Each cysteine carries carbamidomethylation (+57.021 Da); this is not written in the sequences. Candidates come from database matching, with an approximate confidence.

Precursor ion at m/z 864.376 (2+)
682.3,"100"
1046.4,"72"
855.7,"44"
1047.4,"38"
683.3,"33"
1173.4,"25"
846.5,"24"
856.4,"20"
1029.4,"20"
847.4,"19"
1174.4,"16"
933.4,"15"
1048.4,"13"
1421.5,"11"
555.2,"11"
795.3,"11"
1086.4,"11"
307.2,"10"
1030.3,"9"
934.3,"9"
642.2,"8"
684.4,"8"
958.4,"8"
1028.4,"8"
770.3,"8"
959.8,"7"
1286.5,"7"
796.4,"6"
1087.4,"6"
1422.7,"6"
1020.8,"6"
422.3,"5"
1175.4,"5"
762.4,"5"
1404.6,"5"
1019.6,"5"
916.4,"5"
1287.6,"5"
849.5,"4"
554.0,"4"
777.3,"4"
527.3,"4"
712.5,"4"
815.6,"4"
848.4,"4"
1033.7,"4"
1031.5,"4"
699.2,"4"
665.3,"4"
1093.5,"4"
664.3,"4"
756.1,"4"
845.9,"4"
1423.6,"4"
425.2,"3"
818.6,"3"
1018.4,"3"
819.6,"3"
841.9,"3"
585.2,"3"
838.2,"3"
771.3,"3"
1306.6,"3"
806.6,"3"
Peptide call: CGSHLSGAYIPYDCK
Match probability: 99%
Elemental formula: C74H110N20O24S2; Calculated mass: 1726.7443 Da; Intensity explained: 73%; Neutral mass: 1726.737 Da; Residues the ladder does not order: C1-S3, C14-K15
Ions assigned: y5 (682.3); b10 (1046.4); precursor-H2O^2 (855.7); b10+i (1047.4); y5+i (683.3); y10 (1173.4); y8 (1029.4); y10+i (1174.4); b9 (933.4); b13 (1421.5); b5 (555.2); y6 (795.3); y9 (1086.4); y2 (307.2); y8+i (1030.3); b9+i (934.3); b6 (642.2); y7 (958.4); b10-H2O (1028.4); b8 (770.3); y11 (1286.5); y6+i (796.4); y9+i (1087.4); b13+i (1422.7); y11+i (1287.6); y6-H2O (777.3); a5 (527.3); y12^2 (712.5); b7 (699.2); y5-H2O (664.3); y4 (585.2); b8+i (771.3); b12 (1306.6)

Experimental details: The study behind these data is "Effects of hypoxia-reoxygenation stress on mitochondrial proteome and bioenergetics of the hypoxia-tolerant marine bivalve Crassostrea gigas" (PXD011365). Biological source: Magallana gigas. Recorded for this sample: material: gill mitochondria; extract: phosphoprotein-enriched mitochondrial proteins. For digestion, trypsin was used. Fragments were measured at unit resolution, so match them within 0.5 m/z.